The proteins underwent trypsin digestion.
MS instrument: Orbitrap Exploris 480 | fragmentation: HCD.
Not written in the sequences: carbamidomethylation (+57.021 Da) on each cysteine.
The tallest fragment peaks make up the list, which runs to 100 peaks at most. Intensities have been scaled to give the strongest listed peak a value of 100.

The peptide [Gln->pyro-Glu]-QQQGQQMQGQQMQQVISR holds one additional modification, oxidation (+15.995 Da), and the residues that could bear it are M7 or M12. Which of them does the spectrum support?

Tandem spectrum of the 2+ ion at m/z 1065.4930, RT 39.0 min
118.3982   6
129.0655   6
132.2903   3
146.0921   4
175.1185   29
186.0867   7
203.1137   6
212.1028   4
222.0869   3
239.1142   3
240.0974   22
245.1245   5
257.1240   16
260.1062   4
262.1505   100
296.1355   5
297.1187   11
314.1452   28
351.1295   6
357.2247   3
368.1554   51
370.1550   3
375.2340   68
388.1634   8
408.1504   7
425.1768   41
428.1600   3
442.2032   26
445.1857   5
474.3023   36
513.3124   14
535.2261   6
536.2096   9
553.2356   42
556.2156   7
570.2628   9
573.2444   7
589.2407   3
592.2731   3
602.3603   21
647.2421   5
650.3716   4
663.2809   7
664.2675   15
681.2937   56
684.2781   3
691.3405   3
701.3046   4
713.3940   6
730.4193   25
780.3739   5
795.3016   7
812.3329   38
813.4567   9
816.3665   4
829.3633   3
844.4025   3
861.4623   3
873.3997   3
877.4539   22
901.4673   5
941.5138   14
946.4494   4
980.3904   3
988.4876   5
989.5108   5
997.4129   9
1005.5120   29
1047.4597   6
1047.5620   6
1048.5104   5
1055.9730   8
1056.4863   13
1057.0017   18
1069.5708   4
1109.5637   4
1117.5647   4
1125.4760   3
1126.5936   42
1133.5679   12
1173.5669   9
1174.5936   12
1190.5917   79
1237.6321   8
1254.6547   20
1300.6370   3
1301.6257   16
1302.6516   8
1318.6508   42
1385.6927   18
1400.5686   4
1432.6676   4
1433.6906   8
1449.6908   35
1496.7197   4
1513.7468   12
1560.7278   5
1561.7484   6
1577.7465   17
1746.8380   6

M12 fits b7 at 812.3329, y10 at 1190.5917 and y11 at 1318.6508; the alternative, M7, fails to. M12 is the modified position, so the peptide reads [Gln->pyro-Glu]-QQQGQQMQGQQM[Oxidation]QQVISR.

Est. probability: 99%
Fragment matches: 175.1185 [y1] | 262.1505 [y2] | 375.2340 [y3] | 474.3023 [y4] | 602.3603 [y5] | 730.4193 [y6] | 877.4539 [y7] | 1005.5120 [y8] | 1133.5679 [y9] | 1190.5917 [y10] | 1318.6508 [y11] | 1449.6908 [y12] | 1577.7465 [y13] | 240.0974 [b2] | 368.1554 [b3] | 425.1768 [b4] | 553.2356 [b5] | 681.2937 [b6] | 812.3329 [b7] | 997.4129 [b9] | 1125.4760 [b10] | 1400.5686 [b12] | 245.1245 [y2-17] | 357.2247 [y3-18] | 713.3940 [y6-17] | 813.4567 [y7-64] | 941.5138 [y8-64] | 988.4876 [y8-17] | 1069.5708 [y9-64] | 1126.5936 [y10-64] | 1173.5669 [y10-17] | 1254.6547 [y11-64] | 1300.6370 [y11-18] | 1301.6257 [y11-17] | 1385.6927 [y12-64] | 1432.6676 [y12-17] | 1513.7468 [y13-64] | 1560.7278 [y13-17] | 780.3739 [y13-18(2+)] | 844.4025 [y14-18(2+)] | 873.3997 [y15-17(2+)] | 222.0869 [b2-18] | 351.1295 [b3-17] | 408.1504 [b4-17] | 535.2261 [b5-18] | 536.2096 [b5-17] | 663.2809 [b6-18] | 664.2675 [b6-17] | 795.3016 [b7-17] | 980.3904 [b9-17] | 212.1028 [a2] | 1056.4863 [prec-18(2+)] | 186.0867 [internal QG] | 257.1240 [internal QQ] | 260.1062 [internal QM] | 314.1452 [internal QQG] | 388.1634 [internal QQM] | 442.2032 [internal QQGQ] | 445.1857 [internal GQQM]